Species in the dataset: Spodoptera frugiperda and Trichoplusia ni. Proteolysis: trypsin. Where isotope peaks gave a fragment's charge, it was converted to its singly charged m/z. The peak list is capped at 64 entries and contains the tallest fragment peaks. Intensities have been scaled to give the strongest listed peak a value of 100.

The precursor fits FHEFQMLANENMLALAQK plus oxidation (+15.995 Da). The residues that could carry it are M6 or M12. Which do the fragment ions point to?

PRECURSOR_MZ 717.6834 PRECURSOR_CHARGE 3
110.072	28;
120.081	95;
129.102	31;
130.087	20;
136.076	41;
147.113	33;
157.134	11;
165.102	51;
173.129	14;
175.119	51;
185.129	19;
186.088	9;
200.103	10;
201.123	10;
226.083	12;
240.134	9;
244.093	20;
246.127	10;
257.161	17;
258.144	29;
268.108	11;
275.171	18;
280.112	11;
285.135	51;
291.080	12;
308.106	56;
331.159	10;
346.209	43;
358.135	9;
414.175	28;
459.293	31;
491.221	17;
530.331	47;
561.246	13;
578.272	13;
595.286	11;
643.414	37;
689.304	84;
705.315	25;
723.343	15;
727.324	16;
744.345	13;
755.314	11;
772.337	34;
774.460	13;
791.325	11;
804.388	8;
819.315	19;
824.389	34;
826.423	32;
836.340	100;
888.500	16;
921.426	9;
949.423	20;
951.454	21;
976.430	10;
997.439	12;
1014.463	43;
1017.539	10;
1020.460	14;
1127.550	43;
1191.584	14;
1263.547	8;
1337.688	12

The answer is M6, corresponding to FHEFQM[Oxidation]LANENMLALAQK. The ions b6 at 836.340, y8 at 888.500 and b7 at 949.423 fit M6 and not M12.

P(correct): 0.99
Assigned peaks:
- b6, 836.34
- immonium F, 120.08
- b5, 689.30
- b2, 285.14
- y5, 530.33
- y3, 346.21
- y6, 643.41
- b6-CH4SO, 772.34
- y1, 147.11
- y1-H2O, 129.10
- y4, 459.29
- y2-NH3, 258.14
- immonium H, 110.07
- b3, 414.18
- int. NE, 244.09
- y1-NH3, 130.09
- b7, 949.42
- int. LA, 185.13
- b6-NH3, 819.32
- y2, 275.17
- y2-H2O, 257.16
- y8, 888.50
- b8, 1020.46
- b4, 561.25
- y7, 774.46
- int. NE-H2O, 226.08
- int. LA-CO, 157.13
- int. AQ, 200.10
- y9, 1017.54
- int. AN, 186.09
- a7, 921.43
- int. NEN, 358.14
- b10, 1263.55